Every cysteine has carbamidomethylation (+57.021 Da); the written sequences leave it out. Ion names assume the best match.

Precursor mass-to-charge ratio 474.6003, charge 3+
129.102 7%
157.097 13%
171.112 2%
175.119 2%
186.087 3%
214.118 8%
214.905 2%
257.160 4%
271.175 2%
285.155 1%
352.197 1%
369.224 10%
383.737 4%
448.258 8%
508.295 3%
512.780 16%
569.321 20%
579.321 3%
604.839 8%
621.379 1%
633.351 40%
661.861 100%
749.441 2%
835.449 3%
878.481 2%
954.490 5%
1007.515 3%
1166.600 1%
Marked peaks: 175.119 y1, 369.224 y3, 383.737 y6^2, 448.258 y7^2, 512.780 y8^2, 569.321 y9^2, 604.839 y10^2, 633.351 y11^2, 661.861 y12^2, 157.097 b2, 214.118 b3, 285.155 b4, 352.197 y3-17, 508.295 y4-17, 621.379 y5-17, 749.441 y6-17, 878.481 y7-17, 129.102 a2, 257.160 a4, 186.087 int GGA
Top hit: VGGAIEEQLRPPR, confident, 99%
Calculated monoisotopic mass: 1420.7787 Da | Backbone bonds with an ion: 9 of 12 | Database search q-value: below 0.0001 | Source protein: Beta-ureidopropionase (100114526, A0A7M7G229) | Protein positions: 63-75 | Measured neutral mass: 1420.779 Da

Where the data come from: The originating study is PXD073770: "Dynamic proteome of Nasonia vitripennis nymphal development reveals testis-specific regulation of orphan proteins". The specimen is from Nasonia vitripennis. The digestion used trypsin. The experiment used Q Exactive HF as its mass spectrometer.